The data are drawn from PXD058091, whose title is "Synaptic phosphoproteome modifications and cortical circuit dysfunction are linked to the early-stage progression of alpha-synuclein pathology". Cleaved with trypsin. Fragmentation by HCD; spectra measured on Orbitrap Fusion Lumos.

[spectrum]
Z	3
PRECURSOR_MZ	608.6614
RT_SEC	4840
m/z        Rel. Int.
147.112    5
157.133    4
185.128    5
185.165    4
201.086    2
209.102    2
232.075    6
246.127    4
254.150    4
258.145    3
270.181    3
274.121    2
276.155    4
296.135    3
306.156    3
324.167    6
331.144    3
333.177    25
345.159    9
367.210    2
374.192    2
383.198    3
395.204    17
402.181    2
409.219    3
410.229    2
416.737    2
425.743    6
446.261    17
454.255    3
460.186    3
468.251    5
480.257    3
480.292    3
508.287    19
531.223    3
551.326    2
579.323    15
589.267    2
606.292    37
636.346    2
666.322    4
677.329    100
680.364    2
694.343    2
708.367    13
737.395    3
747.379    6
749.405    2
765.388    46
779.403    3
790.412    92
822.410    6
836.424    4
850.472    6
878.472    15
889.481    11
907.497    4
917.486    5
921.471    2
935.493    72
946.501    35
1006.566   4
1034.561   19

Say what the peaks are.
147.11	y1
276.16	y2
333.18	y3
446.26	y4
606.29	y5
677.33	y6
790.41	y7
889.48	y8
946.50	y9
324.17	b3
395.20	b4
508.29	b5
579.32	b6
708.37	b7
765.39	b8
383.20	b8^2
878.47	b9
935.49	b10
468.25	b10^2
1034.56	b11
258.15	y2-H2O
589.27	y5-NH3
306.16	b3-H2O
747.38	b8-H2O
374.19	b8-H2O^2
917.49	b10-H2O
737.40	b15-H2O^2
367.21	a4
480.29	a5
551.33	a6
850.47	a9
907.50	a10
1006.57	a11
157.13	internal-AL-CO
185.13	internal-AL
201.09	internal-AE
209.10	internal-HA
232.08	internal-AC(cam)
246.13	internal-C(cam)I-CO
270.18	internal-LGV
274.12	internal-C(cam)I
296.14	internal-SHA
331.14	internal-C(cam)IG
345.16	internal-IAC(cam)
402.18	internal-AC(cam)IG
409.22	internal-SHAL
460.19	internal-C(cam)IGE

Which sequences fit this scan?
VSHALAEGLGVIAC(cam)IGEK (99%)

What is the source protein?
Triosephosphate isomerase (Tpi1, P17751), residues 114 to 131.

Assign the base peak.
The identity of the m/z 677.329 peak is y6: the last 6 residues (ACIGEK), charge 1+.